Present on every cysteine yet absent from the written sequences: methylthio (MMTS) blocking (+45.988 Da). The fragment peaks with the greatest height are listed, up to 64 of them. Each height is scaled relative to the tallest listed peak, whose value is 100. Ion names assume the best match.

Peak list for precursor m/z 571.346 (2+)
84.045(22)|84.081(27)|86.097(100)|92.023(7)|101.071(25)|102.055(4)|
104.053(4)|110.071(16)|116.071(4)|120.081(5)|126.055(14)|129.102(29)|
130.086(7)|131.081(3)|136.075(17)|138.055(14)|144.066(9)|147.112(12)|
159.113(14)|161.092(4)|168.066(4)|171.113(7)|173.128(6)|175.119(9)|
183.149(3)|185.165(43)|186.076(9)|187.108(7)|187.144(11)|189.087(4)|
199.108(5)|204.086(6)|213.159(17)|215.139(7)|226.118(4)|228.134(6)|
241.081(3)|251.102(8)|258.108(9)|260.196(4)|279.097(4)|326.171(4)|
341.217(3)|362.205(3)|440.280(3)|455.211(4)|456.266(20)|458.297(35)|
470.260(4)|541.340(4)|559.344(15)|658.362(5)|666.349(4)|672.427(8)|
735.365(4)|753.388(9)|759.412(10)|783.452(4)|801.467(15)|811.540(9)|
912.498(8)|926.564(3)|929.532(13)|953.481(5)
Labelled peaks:
147.112  y1 +K
260.196  y2 +L
458.297  y4 +PT
559.344  y5 +T
672.427  y6 +I
801.467  y7 +E
929.532  y8 +Q
213.159  b2 +IV
341.217  b3 +Q
470.260  b4 +E
129.102  y1-H2O
130.086  y1-NH3
783.452  y7-H2O
912.498  y8-NH3
456.266  y8-H2O²⁺
185.165  a2
171.113  TP-CO internal
187.144  IT-CO internal
199.108  TP internal
215.139  IT internal
228.134  VQ internal
258.108  QE internal
84.045  imm(E-H2O)
84.081  imm(K-NH3)
86.097  imm(L/I)
101.071  imm(Q)
102.055  imm(E)
Putative peptide: IVQEITPTLK (0.99)
Chemical formula: C52H92N12O16; Calculated mass: 1140.6754 Da; Cleavages seen: 7 of 9; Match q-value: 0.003; Specificity: one end was not made by the enzyme; Residues the ladder does not order: I1-V2, P7-T8

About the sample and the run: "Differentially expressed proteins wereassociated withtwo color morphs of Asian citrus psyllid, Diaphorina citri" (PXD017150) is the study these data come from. Biological source: Diaphorina citri. Protein digestion was performed with trypsin. Analysis was carried out on Q Exactive.